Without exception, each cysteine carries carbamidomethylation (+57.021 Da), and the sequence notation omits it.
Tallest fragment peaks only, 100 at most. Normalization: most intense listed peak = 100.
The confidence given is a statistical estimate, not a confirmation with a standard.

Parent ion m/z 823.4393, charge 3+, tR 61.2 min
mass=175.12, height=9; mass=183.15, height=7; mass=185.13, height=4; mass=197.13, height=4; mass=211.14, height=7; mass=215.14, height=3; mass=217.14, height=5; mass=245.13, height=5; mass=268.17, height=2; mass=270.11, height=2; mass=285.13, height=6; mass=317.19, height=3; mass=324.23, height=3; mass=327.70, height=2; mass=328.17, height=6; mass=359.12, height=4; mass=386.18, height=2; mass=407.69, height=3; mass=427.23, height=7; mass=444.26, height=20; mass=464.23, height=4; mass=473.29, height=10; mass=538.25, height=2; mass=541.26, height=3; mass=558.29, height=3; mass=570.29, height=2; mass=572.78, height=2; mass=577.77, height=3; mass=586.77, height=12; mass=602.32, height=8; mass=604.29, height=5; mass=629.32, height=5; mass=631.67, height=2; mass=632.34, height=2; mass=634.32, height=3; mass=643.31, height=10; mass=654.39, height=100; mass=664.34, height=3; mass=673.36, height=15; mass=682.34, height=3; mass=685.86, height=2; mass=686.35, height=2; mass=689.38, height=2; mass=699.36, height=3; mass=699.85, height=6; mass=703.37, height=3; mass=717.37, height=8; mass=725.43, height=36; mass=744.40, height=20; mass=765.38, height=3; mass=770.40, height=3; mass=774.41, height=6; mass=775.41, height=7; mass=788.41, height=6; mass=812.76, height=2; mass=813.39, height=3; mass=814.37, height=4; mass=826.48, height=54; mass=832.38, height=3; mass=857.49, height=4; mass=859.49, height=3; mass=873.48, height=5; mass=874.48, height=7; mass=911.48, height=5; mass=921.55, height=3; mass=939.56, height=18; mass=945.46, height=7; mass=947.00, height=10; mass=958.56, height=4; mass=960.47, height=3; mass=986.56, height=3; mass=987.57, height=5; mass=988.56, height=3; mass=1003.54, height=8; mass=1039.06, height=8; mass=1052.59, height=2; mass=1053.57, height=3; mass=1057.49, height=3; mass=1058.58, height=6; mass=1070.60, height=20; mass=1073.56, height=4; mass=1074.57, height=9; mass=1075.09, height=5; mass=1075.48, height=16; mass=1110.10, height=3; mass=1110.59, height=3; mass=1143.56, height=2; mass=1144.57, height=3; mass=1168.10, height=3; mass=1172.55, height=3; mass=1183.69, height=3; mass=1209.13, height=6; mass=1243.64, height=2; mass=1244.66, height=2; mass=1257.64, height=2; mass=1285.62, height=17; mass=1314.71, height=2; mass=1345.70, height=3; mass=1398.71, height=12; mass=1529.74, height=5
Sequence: FHTFALAGDDPLLMLTAPIPATR
How sure: confident, 99%
Modifications: none | Calculated monoisotopic mass: 2467.2934 Da | Matched intensity: 63% | Bond coverage: 16 of 22 | Protein match: 3-ketoacyl-CoA thiolase (Thiolase I, acetyl-CoA transferase) (fadA, Q0RG14) | Species: Frankia alni | Neutral mass: 2467.296 Da
Identified fragments: y1 175.12; PL-CO internal 183.15; AL internal 185.13; LT-H2O internal 197.13; PL internal 211.14; LT internal 215.14; LM-CO internal 217.14; LM internal 245.13; b2 285.13; PLL internal 324.23; y6++ 327.70; AGDD internal 359.12; b3 386.18; y4-NH3 427.23; y4 444.26; b10++ 538.25; b11-H2O++ 577.77; b11++ 586.77; b5 604.29; b12++ 643.31; y6 654.39; a6 689.38; b6-H2O 699.36; b13++ 699.85; b6 717.37; y7 725.43; b14++ 765.38; b7-H2O 770.40; y22+++ 774.41; b7 788.41; y8 826.48; y9-H2O 921.55; y9 939.56; y10-H2O 1052.59; y10-NH3 1053.57; y10 1070.60; b10 1075.48; y11 1183.69; b12 1285.62; b13 1398.71; b14 1529.74

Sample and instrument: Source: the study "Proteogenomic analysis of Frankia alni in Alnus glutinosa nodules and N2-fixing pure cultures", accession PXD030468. The sample material stems from Frankia alni. Sample details: strain: ACN14a. Proteolysis was carried out with trypsin. Measured on Q Exactive HF.